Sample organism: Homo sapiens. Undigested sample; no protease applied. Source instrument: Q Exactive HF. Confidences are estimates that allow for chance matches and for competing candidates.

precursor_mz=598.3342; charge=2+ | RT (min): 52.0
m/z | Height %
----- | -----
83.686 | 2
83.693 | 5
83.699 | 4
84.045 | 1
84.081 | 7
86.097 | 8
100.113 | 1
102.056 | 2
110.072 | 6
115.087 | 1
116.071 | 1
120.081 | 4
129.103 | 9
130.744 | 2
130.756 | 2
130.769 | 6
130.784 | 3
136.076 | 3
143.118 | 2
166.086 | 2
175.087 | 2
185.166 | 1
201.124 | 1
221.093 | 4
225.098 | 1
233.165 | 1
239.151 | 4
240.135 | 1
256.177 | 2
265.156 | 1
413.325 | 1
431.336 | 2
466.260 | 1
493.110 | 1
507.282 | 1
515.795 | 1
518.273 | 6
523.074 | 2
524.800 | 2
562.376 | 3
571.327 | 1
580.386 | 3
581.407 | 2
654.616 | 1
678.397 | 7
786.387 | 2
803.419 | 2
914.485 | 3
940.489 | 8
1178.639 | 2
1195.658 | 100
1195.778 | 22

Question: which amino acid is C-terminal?
Phenylalanine (F)

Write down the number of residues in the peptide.
It contains 9 residues.

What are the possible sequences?
VRFDREKVF - 99%

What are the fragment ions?
ion	m/z
immonium E-H2O	84.045
immonium K-NH3	84.081
immonium E	102.056
immonium F	120.081
y1+	166.086
b2-NH3+	239.151
b2+	256.177
y2+	265.156
b7++	466.260
b8-NH3++	507.282
b8++	515.795
b4+	518.273
y5+	678.397
b6-NH3+	786.387
b6+	803.419
b7-NH3+	914.485
y7+	940.489
p+	1195.658

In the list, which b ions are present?
b2, b4, b6, b7 and b8.

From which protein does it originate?
Mast cell carboxypeptidase A (CPA3, P15088), residues 19 to 27.

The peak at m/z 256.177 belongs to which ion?
The peak at m/z 256.177 comes from b2+, that is, the first 2 residues (VR), charge 1+.

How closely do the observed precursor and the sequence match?
The m/z calculates to 598.3327, so the error is +2.4 ppm.